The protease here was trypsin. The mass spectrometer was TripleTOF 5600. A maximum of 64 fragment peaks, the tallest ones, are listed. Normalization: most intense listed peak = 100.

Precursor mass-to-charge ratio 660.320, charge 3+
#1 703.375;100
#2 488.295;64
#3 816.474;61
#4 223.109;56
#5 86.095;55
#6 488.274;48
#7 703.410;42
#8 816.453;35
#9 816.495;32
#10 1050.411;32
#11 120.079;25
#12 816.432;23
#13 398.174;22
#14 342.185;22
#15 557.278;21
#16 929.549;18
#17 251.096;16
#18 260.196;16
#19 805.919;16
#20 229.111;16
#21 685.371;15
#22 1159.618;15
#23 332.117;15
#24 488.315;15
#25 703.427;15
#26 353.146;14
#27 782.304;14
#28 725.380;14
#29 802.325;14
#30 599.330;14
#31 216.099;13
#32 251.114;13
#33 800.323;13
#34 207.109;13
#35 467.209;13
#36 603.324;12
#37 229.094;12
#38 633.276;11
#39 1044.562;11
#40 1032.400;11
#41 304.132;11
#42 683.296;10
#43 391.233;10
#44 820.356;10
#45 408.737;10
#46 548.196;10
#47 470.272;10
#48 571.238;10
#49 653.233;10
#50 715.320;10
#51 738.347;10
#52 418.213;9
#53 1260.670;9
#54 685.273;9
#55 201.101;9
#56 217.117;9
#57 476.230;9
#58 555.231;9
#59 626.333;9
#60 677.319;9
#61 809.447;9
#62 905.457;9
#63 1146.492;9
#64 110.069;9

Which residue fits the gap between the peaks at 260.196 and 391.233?
Observed difference: 131.037. Matching residue: methionine (M). Residue mass: 131.040.

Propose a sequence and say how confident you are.
SYFSSFTDDIISQPMLK, 0.99

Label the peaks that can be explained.
ion	m/z
y2+ +LK	260.196
y3+ +M	391.233
y4+ +P	488.295
y6+ +SQ	703.375
y7+ +I	816.474
y7++	408.737
y8+ +I	929.549
y9+ +D	1044.562
y10+ +D	1159.618
y11+ +T	1260.670
b3+ +SYF	398.174
b7+	820.356
b9+ +DD	1050.411
y5-NH3+	599.330
y6-H2O+	685.371
b7-H2O+	802.325
b9-H2O+	1032.400
a2+	223.109
internal-SQ	216.099
internal-PML	342.185
L/I immonium	86.095
F immonium	120.079

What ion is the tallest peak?
The peak at m/z 703.375 is y6+: the last 6 residues (SQPMLK), charge 1+.